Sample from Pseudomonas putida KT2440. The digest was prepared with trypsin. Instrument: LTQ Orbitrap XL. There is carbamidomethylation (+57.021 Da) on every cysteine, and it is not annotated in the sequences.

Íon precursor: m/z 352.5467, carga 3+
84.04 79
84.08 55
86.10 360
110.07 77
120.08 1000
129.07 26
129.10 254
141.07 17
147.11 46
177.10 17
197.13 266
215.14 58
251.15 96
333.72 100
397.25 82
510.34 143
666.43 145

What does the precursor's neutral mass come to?
1054.618 Da = 3 × (m/z − 1.00728).

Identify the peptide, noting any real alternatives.
ELFGVLHLK
ID confidence: 99%

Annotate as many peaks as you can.
147.11 -> y1+, 397.25 -> y3+, 510.34 -> y4+, 666.43 -> y6+, 333.72 -> y6++, 129.10 -> y1-H2O+, 215.14 -> a2+, 251.15 -> int LH, 84.04 -> immonium E-H2O, 84.08 -> immonium K-NH3, 86.10 -> immonium L/I, 110.07 -> immonium H, 120.08 -> immonium F

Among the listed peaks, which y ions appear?
y1, y3, y4 and y6.

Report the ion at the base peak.
m/z 120.08 is immonium F: the immonium ion of phenylalanine.

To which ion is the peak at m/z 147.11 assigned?
m/z 147.11, ion y1+, the last residue (K), charge 1+.

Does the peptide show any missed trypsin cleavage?
Zero missed sites.